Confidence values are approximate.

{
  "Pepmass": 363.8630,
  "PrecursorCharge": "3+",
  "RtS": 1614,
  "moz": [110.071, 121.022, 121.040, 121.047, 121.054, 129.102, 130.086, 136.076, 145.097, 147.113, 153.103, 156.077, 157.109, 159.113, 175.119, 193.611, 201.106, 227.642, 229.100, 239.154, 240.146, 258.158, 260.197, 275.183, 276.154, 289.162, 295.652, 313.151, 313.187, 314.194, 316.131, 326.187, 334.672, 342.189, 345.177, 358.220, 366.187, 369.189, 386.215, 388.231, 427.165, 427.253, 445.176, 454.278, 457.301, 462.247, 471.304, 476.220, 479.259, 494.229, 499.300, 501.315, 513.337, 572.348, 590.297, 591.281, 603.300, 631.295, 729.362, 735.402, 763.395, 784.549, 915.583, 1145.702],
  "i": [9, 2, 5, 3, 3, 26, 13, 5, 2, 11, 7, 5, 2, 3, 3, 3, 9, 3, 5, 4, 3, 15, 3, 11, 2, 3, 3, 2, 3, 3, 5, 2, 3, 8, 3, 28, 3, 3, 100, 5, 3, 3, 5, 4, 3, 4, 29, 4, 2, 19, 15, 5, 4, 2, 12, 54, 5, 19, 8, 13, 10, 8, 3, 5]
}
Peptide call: RTQIPMSEK
ID confidence: 99%
Mods: none
Monoisotopic mass: 1088.5648 Da
Mass error: +2.1 ppm
From protein: Ras association domain-containing protein 6 (RASSF6, Q6ZTQ3)
Position in protein: 146-154
Order taken from the database: R1-T2, M6-S7
Peak assignments: y_1 +K at 147.113, y_2 +E at 276.154, y_4 +MS at 494.229, y_5 +P at 591.281, b_2 +RT at 258.158, b_3 +Q at 386.215, b_3(2+) at 193.611, b_4 +I at 499.300, y_1-H2O at 129.102, y_1-NH3 at 130.086, y_3-H2O at 345.177, y_4-H2O at 476.220, b_2-H2O at 240.146, b_3-NH3 at 369.189, a_3 at 358.220, a_4 at 471.304, internal PM-CO at 201.106, internal PM at 229.100, internal PMS at 316.131, internal PMSE at 445.176

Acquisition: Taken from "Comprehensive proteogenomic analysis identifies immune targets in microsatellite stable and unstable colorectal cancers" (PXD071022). The sample was obtained from Homo sapiens. Sample conditions: material: primary tumor tissue (colon); clinical group: colorectal adenocarcinoma; extract: HLA class I peptides (W6/32 immunoprecipitation). No digest: the peptides were measured without adding a protease. Instrument = Orbitrap Ascend.